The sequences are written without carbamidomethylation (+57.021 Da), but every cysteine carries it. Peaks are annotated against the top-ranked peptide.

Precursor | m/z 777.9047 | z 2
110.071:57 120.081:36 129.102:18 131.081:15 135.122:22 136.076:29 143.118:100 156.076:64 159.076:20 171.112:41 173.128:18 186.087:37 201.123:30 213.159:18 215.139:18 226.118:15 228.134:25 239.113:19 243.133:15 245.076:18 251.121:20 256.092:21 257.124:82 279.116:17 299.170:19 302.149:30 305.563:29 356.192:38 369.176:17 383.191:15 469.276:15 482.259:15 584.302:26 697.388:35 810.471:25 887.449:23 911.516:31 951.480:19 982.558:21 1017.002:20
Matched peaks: 156.076: y1 +H | 257.124: y2 +T | 356.192: y3 +V | 469.276: y4 +I | 584.302: y5 +D | 697.388: y6 +I | 810.471: y7 +I | 911.516: y8 +T | 982.558: y9 +A | 171.112: b2 +GI | 228.134: b3 +G | 239.113: y2-H2O | 143.118: a2 | 131.081: internal GT-CO | 159.076: internal GT | 173.128: internal VT-CO | 201.123: internal VT | 213.159: internal IV | 215.139: internal TI | 245.076: internal DE | 110.071: immonium H
Candidate: GIGTDEATIIDIVTH [very strong, 99%]
Modified residues: none; Precursor mass error: +0.7 ppm; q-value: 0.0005; Precursor neutral mass: 1553.795 Da; Specificity: one end was not made by the enzyme

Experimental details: Sample from Mus musculus. Cleaved with trypsin. Fragment ions were generated by HCD.